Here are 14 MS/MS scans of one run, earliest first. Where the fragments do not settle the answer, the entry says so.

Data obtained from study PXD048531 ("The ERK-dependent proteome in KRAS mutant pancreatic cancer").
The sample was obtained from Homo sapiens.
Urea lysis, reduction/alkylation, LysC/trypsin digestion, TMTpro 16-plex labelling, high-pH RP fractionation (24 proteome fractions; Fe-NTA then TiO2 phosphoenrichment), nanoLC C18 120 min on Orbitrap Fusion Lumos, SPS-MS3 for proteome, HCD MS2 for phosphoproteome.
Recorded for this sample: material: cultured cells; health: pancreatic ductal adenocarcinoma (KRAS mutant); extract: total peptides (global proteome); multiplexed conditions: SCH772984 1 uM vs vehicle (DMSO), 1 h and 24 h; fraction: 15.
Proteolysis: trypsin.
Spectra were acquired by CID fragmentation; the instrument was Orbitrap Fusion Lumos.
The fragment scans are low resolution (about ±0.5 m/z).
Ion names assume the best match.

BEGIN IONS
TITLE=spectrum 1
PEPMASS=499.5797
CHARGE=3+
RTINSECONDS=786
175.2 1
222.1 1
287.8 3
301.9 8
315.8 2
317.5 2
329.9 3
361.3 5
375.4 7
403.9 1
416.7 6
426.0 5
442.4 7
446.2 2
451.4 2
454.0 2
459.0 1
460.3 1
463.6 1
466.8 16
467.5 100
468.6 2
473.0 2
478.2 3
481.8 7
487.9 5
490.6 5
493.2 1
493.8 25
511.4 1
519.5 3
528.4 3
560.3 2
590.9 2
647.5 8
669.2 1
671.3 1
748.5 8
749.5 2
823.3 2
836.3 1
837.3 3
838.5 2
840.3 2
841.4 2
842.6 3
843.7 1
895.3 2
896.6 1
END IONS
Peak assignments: y(4) = 446.2, y(6) +SN = 647.5, y(7) +T = 748.5, y(9)++ +C[Carbamidomethyl]F = 528.4, b(1) +[TMTpro]-H = 442.4, b(2)++ +C[Carbamidomethyl] = 301.9, b(4)++ +FT = 426.0, b(7)++ +SNE = 590.9, precursor-H2O+++ = 493.8
Candidates:
  [TMTpro]-HC[Carbamidomethyl]FTSNEAAR (prob. 99%)
Elemental formula: C56[13C]7H98N18[15N]2O20S | Mass error: +0.7 ppm

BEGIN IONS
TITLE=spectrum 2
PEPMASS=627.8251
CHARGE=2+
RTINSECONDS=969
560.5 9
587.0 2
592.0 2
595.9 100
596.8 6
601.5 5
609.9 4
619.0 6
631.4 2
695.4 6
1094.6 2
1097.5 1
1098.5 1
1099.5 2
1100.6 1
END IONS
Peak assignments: y(5) = 560.5, b(3) +[TMTpro]-QM[Oxidation]D = 695.4, precursor-H2O++ = 619.0
Candidates:
  [TMTpro]-QM[Oxidation]DLNTGR (prob. 60%)

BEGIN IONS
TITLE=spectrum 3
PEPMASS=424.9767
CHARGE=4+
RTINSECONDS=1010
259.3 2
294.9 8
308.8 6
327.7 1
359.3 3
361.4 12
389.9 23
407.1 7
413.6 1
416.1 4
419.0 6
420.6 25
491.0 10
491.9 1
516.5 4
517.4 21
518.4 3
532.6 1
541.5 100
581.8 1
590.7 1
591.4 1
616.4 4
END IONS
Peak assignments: y(7)++ = 491.0, y(8)++ +T = 541.5, y(8)+++ = 361.4, b(2) +[TMTpro]-DP = 517.4, b(3) +V = 616.4, b(2) isotope = 518.4
Candidates:
  [TMTpro]-DPVTFQHQHQR (prob. 90%)
Elemental formula: C68[13C]7H114N22[15N]2O21 | Mass error: +0.6 ppm

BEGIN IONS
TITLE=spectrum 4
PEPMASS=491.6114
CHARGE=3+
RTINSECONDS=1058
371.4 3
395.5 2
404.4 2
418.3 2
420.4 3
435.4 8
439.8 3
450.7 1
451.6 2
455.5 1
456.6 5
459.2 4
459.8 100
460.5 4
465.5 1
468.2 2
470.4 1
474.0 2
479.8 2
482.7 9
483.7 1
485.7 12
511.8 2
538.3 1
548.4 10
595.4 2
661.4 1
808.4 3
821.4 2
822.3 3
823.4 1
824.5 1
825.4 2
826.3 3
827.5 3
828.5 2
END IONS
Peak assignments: b(6)++ = 439.8, precursor-H2O+++ = 485.7
Candidates:
  [TMTpro]-SQESAAGSK[TMTpro] (prob. 90%)
Elemental formula: C49[13C]14H107N13[15N]4O22 | Mass error: -0.3 ppm

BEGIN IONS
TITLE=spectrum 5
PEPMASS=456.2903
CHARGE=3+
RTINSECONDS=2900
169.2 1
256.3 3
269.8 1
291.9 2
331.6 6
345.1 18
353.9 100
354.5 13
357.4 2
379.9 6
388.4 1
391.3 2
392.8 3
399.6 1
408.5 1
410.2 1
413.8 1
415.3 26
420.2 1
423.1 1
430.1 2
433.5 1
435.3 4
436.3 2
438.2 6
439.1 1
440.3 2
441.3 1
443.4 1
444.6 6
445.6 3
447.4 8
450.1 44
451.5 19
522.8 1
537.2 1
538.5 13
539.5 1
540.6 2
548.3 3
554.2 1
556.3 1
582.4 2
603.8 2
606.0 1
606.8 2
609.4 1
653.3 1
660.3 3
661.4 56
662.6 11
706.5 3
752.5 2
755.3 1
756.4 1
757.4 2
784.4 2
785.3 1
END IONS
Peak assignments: y(1) +K[TMTpro] = 451.5, y(2) +S = 538.5, y(4) +PA = 706.5, y(4)++ = 353.9, b(3) +[TMTpro]-VSG = 548.3, b(4) +I = 661.4, b(5)++ +P = 379.9, b(6)++ +A = 415.3, y(4)-H2O++ or y(4)-NH3++ = 345.1, y(2) isotope = 539.5, b(4) isotope = 662.6
Candidates:
  [TMTpro]-VSGIPASK[TMTpro] (prob. 99%)
Elemental formula: C49[13C]14H109N11[15N]4O17 | Mass error: +1.0 ppm

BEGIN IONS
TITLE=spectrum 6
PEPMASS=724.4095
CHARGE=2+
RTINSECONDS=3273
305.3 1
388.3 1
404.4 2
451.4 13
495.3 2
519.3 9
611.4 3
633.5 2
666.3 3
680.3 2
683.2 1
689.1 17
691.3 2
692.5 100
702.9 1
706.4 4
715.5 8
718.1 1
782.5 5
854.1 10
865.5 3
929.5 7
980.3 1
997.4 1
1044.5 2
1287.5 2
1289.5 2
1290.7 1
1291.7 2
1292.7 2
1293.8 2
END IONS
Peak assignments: y(1) +K[TMTpro] = 451.4, y(4) +PSF = 782.5, y(5) +M[Oxidation] = 929.5, y(6) +D = 1044.5, b(1) +[TMTpro]-V = 404.4, b(2) +D = 519.3, b(3) +M[Oxidation] = 666.3, precursor-H2O++ = 715.5
Candidates:
  [TMTpro]-VDM[Oxidation]PSFK[TMTpro] (prob. 98%)
Elemental formula: C53[13C]14H108N10[15N]4O18S | Mass error: +0.5 ppm

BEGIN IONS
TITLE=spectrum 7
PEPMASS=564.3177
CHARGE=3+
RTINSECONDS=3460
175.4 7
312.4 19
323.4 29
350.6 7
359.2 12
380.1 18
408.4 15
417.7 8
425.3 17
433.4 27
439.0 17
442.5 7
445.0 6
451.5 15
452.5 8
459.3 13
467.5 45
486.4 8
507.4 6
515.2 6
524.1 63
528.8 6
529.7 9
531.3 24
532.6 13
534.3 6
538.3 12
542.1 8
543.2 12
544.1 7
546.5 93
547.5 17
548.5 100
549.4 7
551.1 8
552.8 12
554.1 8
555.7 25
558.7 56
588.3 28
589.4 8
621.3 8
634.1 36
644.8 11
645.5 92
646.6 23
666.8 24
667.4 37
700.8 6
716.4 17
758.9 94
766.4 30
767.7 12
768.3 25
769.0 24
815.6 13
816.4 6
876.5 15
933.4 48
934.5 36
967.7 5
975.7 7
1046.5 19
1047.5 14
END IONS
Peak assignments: y(2) +HR = 312.4, y(3) +L = 425.3, y(4) +Y = 588.3, y(5) +Q = 716.4, y(6) +C[Carbamidomethyl] = 876.5, y(6)++ = 439.0, y(7) +G = 933.4, y(7)++ = 467.5, y(8) +L = 1046.5, y(8)++ = 524.1, b(1) +[TMTpro]-Q = 433.4, b(2) +I = 546.5, b(3) +V = 645.5, b(5) +LG = 815.6, b(6) +C[Carbamidomethyl] = 975.7, b(7)++ +Q = 552.8, b(8)++ +Y = 634.1, b(10)++ +LH = 758.9, b(5)++ or y(3)-NH3 = 408.4, precursor-H2O+++ = 558.7, b(2) isotope = 547.5, y(4) isotope = 589.4, b(3) isotope = 646.6, b(5) isotope = 816.4, y(7) isotope = 934.5, y(8) isotope = 1047.5
Candidates:
  [TMTpro]-QIVLGC[Carbamidomethyl]QYLHR (prob. 99%)
Elemental formula: C69[13C]7H124N20[15N]2O19S | Mass error: +0.2 ppm

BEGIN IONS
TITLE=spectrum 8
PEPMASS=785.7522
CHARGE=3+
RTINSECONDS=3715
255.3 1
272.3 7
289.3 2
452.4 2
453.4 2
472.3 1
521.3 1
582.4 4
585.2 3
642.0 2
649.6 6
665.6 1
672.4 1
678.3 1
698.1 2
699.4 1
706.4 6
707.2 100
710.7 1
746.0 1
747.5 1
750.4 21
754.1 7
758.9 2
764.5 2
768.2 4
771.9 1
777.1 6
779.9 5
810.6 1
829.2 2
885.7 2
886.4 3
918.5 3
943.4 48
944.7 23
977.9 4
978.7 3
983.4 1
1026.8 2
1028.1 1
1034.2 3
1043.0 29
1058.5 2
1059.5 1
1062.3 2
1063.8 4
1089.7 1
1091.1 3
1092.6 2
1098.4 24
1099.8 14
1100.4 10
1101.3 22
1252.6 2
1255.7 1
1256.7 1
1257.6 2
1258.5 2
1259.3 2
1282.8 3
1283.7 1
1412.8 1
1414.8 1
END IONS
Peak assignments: y(2) +PR = 272.3, y(8) = 943.4, y(9) +D = 1058.5, b(7)++ = 707.2, b(10)++ +PFN = 885.7, b(12)++ +IA = 977.9, b(13)++ +E = 1043.0, b(14)++ +P = 1091.1, precursor-H2O+++ = 779.9, y(9) isotope = 1059.5
Candidates:
  [TMTpro]-SESQK[TMTpro]EDPFNIAEPR (prob. 99%)
Elemental formula: C90[13C]14H165N23[15N]4O34 | Mass error: -0.7 ppm

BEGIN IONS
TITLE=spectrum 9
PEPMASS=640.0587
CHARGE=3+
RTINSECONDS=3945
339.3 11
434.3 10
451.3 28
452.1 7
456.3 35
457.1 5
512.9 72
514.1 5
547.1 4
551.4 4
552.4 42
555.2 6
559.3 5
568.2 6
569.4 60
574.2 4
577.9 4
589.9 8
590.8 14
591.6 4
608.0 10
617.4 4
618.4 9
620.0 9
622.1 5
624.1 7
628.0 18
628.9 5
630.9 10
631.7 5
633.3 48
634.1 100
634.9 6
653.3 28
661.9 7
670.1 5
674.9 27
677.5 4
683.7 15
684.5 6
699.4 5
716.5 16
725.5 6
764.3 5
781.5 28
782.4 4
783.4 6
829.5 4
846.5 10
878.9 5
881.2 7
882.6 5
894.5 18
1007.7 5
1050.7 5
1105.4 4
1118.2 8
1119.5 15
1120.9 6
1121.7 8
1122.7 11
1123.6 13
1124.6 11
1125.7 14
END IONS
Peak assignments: y(1) +K[TMTpro] = 451.3, y(2) +T = 552.4, y(3) +T = 653.3, y(4) +Q = 781.5, y(5) +L = 894.5, y(6) +L = 1007.7, b(4) = 783.4, b(5)++ +Q = 456.3, b(6)++ +L = 512.9, b(7)++ +L = 569.4, b(8)++ +Q = 633.3, b(9)++ +T = 683.7, y(1)-NH3 = 434.3, y(8)-H2O++ = 628.0, b(9)-H2O++ = 674.9, a(3) = 618.4, precursor-H2O+++ = 634.1, y(1) isotope = 452.1, y(4) isotope = 782.4
Candidates:
  [TMTpro]-VLEHQLLQTTK[TMTpro] (prob. 99%)
Elemental formula: C74[13C]14H150N18[15N]4O24 | Mass error: -0.1 ppm

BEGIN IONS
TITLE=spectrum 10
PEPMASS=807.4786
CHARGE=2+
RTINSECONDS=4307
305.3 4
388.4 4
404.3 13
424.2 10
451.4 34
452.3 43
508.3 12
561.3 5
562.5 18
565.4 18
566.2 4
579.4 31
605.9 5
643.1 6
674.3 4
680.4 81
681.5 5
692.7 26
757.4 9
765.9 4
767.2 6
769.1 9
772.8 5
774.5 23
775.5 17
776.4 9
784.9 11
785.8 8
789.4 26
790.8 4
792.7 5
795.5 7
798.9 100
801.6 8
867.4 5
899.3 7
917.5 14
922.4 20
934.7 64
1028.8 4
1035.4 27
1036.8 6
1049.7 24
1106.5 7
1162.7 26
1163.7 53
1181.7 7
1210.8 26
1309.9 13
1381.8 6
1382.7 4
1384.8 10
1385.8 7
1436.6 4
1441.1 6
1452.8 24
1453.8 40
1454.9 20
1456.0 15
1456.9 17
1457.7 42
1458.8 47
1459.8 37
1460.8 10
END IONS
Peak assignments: y(1) +K[TMTpro] = 451.4, y(2) +Q = 579.4, y(3) +L = 692.7, y(5) +QN = 934.7, y(6) +D = 1049.7, y(7) +L = 1162.7, b(1) +[TMTpro]-F = 452.3, b(2) +L = 565.4, b(3) +D = 680.4, b(5) +QN = 922.4, b(7) +LQ = 1163.7, y(2)-H2O = 561.3, y(2)-NH3 = 562.5, y(5)-NH3 = 917.5, a(1) = 424.2, precursor-H2O++ = 798.9, b(2) isotope = 566.2, b(3) isotope = 681.5
Candidates:
  [TMTpro]-FLDQNLQK[TMTpro] (prob. 99%)
Elemental formula: C61[13C]14H122N14[15N]4O20 | Mass error: -0.5 ppm

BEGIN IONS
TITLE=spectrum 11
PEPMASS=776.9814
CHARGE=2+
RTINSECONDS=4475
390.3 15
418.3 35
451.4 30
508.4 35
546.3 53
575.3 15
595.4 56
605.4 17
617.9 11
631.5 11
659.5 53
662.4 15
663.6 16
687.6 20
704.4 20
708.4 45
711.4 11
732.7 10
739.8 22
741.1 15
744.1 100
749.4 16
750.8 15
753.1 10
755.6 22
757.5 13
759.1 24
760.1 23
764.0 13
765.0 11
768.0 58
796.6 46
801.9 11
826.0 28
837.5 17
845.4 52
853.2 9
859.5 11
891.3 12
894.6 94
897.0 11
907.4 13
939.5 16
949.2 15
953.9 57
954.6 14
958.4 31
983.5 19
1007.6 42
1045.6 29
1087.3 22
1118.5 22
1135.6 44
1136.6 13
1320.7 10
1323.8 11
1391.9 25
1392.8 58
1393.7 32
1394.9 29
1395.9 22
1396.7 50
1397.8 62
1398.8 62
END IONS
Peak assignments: y(1) +K[TMTpro] = 451.4, y(2) +G = 508.4, y(3) +S = 595.4, y(4) +L = 708.4, y(5) +E = 837.5, y(6) +G = 894.6, y(7) +I = 1007.6, y(8) +Q = 1135.6, b(1) +[TMTpro]-L = 418.3, b(2) +Q = 546.3, b(3) +I = 659.5, b(5) +GE = 845.4, b(7) +LS = 1045.6, a(1) = 390.3, a(3) = 631.5, precursor-H2O++ = 768.0, y(8) isotope = 1136.6
Candidates:
  [TMTpro]-LQIGELSGK[TMTpro] (prob. 99%)
Elemental formula: C57[13C]14H123N13[15N]4O20 | Mass error: +0.1 ppm

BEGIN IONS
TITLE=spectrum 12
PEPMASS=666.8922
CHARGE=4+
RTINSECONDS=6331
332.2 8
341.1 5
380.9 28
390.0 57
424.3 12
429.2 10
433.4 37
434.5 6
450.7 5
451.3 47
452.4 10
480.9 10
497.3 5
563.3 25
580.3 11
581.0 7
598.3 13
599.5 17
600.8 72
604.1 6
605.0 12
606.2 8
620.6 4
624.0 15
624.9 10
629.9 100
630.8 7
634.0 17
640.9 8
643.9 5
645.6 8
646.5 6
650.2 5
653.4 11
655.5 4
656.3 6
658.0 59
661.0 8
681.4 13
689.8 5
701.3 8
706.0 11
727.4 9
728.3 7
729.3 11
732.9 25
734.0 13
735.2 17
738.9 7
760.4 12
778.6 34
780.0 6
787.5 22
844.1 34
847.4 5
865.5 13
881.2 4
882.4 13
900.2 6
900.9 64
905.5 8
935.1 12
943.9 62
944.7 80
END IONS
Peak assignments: y(1) +K[TMTpro] = 451.3, y(2) +E = 580.3, y(3) +T = 681.4, y(4) +P = 778.6, y(4)++ = 390.0, y(5) +S = 865.5, b(10)++ = 706.0, b(11)++ +Y = 787.5, b(12)++ +L = 844.1, b(13)++ +L = 900.9, b(14)++ +S = 943.9, y(4)-H2O = 760.4, b(14)-H2O++ = 935.1, y(1) isotope = 452.4
Candidates:
  [TMTpro]-REPIPSLEAIYLLSPTEK[TMTpro] (prob. 90%)
Elemental formula: C110[13C]14H204N24[15N]4O35 | Mass error: +0.1 ppm

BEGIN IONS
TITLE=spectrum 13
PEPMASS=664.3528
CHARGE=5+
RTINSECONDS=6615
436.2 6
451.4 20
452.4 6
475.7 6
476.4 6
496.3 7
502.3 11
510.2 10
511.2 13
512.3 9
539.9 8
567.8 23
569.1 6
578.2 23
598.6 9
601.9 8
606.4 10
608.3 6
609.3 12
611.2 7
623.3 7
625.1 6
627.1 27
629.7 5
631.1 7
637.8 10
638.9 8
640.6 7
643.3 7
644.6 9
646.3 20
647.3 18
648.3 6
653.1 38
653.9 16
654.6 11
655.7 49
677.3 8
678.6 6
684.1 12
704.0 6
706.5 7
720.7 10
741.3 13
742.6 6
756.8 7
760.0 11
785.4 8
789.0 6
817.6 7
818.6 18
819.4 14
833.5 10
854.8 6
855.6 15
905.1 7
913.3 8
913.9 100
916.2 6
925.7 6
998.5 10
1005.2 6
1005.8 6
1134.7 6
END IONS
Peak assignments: y(1) +K[TMTpro] = 451.4, y(2) +F = 598.6, y(3) +G = 655.7, y(10)++ = 653.1, y(13)++ +PSF = 818.6, b(15)-H2O++ = 998.5, y(1) isotope = 452.4
Candidates:
  [TMTpro]-NEC[Carbamidomethyl]LEAGTLFQDPSFPAIPSALGFK[TMTpro] (prob. 90%)
Elemental formula: C139[13C]14H235N31[15N]4O44S | Mass error: -0.7 ppm

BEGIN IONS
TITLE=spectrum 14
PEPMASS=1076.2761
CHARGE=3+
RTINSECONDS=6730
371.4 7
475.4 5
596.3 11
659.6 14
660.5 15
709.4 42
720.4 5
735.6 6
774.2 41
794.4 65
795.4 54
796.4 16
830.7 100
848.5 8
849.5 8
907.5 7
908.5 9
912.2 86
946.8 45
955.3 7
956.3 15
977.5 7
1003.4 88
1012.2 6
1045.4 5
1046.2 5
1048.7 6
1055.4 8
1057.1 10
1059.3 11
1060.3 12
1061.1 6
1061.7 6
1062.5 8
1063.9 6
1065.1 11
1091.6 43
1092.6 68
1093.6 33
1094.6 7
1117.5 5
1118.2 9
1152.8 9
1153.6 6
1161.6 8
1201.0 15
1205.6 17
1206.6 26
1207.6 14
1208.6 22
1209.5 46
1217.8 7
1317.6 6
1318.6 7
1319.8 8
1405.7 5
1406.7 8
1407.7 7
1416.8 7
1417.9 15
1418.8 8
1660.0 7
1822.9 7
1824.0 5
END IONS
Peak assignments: y(3) +PVR = 371.4, y(5) +PQ = 596.3, y(7) +PT = 794.4, y(8) +L = 907.5, y(10) +PS = 1091.6, y(11) +N = 1205.6, y(12) +L = 1318.6, y(13) +S = 1405.7, b(2) +[TMTpro]-AV = 475.4, b(4) +FL = 735.6, b(5) +L = 848.5, b(9) = 1317.6, b(10) +V = 1416.8, y(9)-NH3 = 977.5, b(9)++ or y(12)++ = 659.6, b(19)-H2O++ or b(19)-NH3++ = 1208.6
Candidates:
  [TMTpro]-AVFLLQNNLVELYSLNPSLPTPQPVR (prob. 99%)
Elemental formula: C143[13C]7H241N35[15N]2O41 | Mass error: -0.7 ppm